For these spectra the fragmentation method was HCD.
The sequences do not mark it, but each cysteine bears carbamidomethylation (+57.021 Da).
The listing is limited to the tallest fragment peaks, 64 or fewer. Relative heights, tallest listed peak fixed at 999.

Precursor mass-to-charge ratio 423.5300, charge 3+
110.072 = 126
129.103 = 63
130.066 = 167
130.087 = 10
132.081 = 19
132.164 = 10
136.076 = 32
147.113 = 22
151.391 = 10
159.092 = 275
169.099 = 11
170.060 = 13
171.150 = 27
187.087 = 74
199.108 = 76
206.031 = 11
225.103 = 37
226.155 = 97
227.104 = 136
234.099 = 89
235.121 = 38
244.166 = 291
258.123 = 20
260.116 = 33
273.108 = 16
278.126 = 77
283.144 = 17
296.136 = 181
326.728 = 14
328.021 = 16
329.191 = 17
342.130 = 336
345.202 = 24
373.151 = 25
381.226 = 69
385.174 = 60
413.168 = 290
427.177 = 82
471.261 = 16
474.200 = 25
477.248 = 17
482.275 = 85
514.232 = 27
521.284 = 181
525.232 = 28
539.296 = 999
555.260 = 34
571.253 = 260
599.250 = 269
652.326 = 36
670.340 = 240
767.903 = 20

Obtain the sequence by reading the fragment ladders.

A neutral mass of 1267.568 Da follows from the precursor at m/z 423.5300 with charge 3+.

y ladder as read from the C-terminus, with water plus a proton (19.018) as the base:
y1 147.113: +128.095 = K
y2 244.166: +97.053 = P
y3 381.226: +137.060 = H
y4 482.275: +101.049 = T
y5 539.296: +57.021 = G
y6 670.340: +131.044 = M
Step from the final y ion to the whole peptide (MH+): 598.24 = an unassigned stretch

b series | from N-terminus | start H+ (1.007):
b2 227.104: +226.097 = tentatively E + P, order unknown
b3 342.130: +115.026 = D
b4 413.168: +71.038 = A
b5 599.250: +186.082 = W

Sequence with mass gaps: <gap 226.097>DAWMGTHPK.

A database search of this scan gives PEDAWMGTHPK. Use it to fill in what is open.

Gap 226.097 -> PE (226.095)
Total: 1267.566 Da calculated, 1267.568 Da from the precursor.

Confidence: 0.99
Ions assigned:
110.072	H immonium
129.103	y1-H2O
130.087	y1-NH3
147.113	y1
159.092	W immonium
199.108	a2
226.155	y2-H2O
227.104	b2
235.121	int HP
244.166	y2
258.123	int AW
278.126	int GTH-H2O
296.136	int GTH
342.130	b3
373.151	int DAW
381.226	y3
385.174	a4
413.168	b4
427.177	int MGTH
482.275	y4
521.284	y5-H2O
539.296	y5
571.253	a5
599.250	b5
652.326	y6-H2O
670.340	y6